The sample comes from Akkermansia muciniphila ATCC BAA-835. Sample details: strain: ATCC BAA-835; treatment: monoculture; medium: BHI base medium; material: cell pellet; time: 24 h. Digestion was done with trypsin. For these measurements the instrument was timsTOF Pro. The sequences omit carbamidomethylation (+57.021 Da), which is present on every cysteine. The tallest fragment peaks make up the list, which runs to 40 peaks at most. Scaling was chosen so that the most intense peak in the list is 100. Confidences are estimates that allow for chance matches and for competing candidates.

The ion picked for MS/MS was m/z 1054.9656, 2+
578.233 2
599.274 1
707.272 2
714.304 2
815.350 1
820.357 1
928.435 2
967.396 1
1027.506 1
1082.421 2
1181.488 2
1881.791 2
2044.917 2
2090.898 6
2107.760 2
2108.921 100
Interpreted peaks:
y4: 578.233
b6: 599.274
y5: 707.272
b7: 714.304
b8: 815.350
y6: 820.357
b9: 928.435
y7: 967.396
b10: 1027.506
y8: 1082.421
y9: 1181.488
y16: 1881.791
precursor: 2108.921
Assignment: LNGDAQDTIVDM[Oxidation]LENCER
ID confidence: 0.90
Modified residues: oxidation on M12
Explained intensity: 92%
Bonds covered: 10 of 17
Protein: Uncharacterized protein (Amuc_1213, B2URF3)
Residues whose order the peaks leave open: L1-N2, G3-Q6, N15-R18